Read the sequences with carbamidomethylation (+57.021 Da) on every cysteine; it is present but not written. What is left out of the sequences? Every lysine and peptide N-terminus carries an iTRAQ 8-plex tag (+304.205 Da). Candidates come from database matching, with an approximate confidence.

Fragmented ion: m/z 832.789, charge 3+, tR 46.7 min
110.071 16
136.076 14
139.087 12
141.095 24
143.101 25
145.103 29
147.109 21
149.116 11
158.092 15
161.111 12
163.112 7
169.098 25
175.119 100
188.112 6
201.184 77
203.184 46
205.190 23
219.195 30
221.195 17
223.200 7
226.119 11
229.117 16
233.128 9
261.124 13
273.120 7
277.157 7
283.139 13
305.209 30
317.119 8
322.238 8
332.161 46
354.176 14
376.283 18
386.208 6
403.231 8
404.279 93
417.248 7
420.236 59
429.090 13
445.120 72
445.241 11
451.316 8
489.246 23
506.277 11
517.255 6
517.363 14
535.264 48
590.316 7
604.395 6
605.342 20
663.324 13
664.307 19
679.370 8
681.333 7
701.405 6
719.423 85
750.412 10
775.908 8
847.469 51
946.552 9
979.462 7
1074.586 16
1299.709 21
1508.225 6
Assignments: 136.076 -> immonium Y, 158.092 -> y1-NH3+, 175.119 -> y1+, 273.120 -> y2-NH3+, 283.139 -> int(PQG), 305.209 -> cleaved tag, 332.161 -> int(PAY), 354.176 -> int(PQGA), 386.208 -> y3-NH3+, 403.231 -> y3+, 420.236 -> b1+, 445.241 -> int(PAYL), 517.255 -> b2-H2O+, 535.264 -> b2+, 590.316 -> b5-H2O++, 664.307 -> b3+, 679.370 -> y5+, 750.412 -> y6+, 775.908 -> b9++, 847.469 -> y7+, 946.552 -> y8+, 1074.586 -> y10+, 1299.709 -> y12+
Call: DDEKTPQGAVPAYLLDR [0.99]
PTMs: only the fixed ones | Theoretical neutral mass: 2495.3481 Da | Bonds covered: 11 of 16 | From protein: Ribosome biogenesis protein NSA2 homolog (Nsa2, Q9QYU7) | Residues: 77-93

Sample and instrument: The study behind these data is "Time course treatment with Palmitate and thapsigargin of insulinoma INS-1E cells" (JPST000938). Taxonomy: Rattus rattus. Conditions of this sample: material: INS-1E insulinoma cells; strain: INS-1E. Digestion was done with trypsin. Peptides were fragmented with HCD and the spectra were recorded on LTQ Orbitrap Velos.